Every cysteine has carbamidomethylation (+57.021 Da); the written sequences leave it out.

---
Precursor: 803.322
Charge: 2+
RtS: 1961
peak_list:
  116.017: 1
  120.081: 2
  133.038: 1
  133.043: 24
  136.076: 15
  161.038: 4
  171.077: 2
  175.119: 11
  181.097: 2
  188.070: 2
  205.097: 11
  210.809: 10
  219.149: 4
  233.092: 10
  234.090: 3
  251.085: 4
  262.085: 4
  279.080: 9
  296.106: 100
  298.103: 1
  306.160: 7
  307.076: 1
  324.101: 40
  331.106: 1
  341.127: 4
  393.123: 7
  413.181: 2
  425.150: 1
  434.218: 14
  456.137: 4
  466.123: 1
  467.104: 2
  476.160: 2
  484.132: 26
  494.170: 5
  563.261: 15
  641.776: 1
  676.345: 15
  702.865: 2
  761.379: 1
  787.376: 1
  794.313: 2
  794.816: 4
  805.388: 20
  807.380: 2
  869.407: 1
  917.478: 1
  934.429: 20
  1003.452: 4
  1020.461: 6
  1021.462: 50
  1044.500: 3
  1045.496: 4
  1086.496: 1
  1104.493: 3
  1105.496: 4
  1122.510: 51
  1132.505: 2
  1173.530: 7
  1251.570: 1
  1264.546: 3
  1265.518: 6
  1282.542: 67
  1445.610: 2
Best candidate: CYCTSEELEQMR
ID confidence: 99%
Molecular formula: C63H100N18O25S3; Explained intensity: 81%; Bonds covered: 11 of 11; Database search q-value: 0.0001; From protein: Glutamate--tRNA ligase (gltX, Q55778); Protein positions: 98-109
Explained peaks:
* 296.106 = a2
* 1282.542 = y10
* 1122.510 = y9
* 1021.462 = y8
* 324.101 = b2
* 484.132 = b3
* 133.043 = a1
* 934.429 = y7
* 805.388 = y6
* 676.345 = y5
* 563.261 = y4
* 136.076 = imm Y
* 434.218 = y3
* 175.119 = y1
* 306.160 = y2
* 1265.518 = y10-NH3
* 262.085 = int. CT
* 456.137 = a3
* 1105.496 = y9-H2O M+1
* 1003.452 = y8-H2O
* 1104.493 = y9-H2O
* 234.090 = int. CT-CO
* 1445.610 = y11
* 794.313 = parent-H2O++
* 466.123 = b3-H2O
* 787.376 = y6-H2O
* 641.776 = y10++
* 425.150 = int. YCT

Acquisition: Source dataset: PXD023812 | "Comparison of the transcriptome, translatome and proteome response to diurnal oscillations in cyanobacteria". The analysed material came from Synechocystis sp. PCC 6803 substr. GT-I. Sample details: strain: PCC 6803 substrain GT-I; material: cells; medium: BG-11; setting: turbidostat photobioreactor, artificial day-night light regime, 7% CO2. Proteins were cut into peptides with trypsin. The fragmentation method was HCD, and the measurements were made on Q Exactive HF.